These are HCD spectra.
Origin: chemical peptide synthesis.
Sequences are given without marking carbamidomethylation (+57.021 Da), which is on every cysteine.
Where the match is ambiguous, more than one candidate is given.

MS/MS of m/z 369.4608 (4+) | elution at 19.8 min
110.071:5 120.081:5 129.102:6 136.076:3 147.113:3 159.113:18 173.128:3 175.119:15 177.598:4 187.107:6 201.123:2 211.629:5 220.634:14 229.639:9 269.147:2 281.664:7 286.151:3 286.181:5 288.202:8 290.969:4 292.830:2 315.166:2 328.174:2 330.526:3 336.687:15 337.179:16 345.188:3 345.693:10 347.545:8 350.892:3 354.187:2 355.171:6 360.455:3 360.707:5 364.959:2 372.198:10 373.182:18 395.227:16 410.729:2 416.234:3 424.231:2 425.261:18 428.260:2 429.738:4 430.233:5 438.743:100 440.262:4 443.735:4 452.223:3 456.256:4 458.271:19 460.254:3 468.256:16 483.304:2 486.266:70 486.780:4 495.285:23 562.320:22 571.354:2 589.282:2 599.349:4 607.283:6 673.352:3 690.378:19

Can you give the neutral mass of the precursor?
1473.814 Da, i.e. (m/z − 1.00728) × 4.

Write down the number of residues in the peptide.
Residues: 12.

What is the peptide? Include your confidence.
ERSILSVQHHIR (very strong)

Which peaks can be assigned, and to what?
110.071: imm(H); 159.113: internal SV-CO; 173.128: internal SI-CO; 175.119: y1; 187.107: internal SV; 201.123: internal SI; 281.664: y4 2+; 286.151: b2; 288.202: y2; 292.830: y7 3+; 315.166: internal SVQ; 330.526: y8 3+; 337.179: y5-NH3 2+; 345.188: a3; 345.693: y5 2+; 355.171: b3-H2O; 364.959: prec-H2O 4+; 373.182: b3; 395.227: y6 2+; 425.261: y3; 429.738: y7-H2O 2+; 430.233: y7-NH3 2+; 438.743: y7 2+; 452.223: internal SVQH; 458.271: a4; 468.256: b4-H2O; 486.266: b4; 495.285: y8 2+; 562.320: y4; 571.354: a5; 599.349: b5; 673.352: y5-NH3; 690.378: y5

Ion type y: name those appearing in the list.
y1, y2, y3, y4, y5, y6, y7 and y8.

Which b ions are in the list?
b2, b3, b4 and b5.

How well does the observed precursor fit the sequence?
That is an error of -1.6 ppm, since the calculated m/z is 369.4614.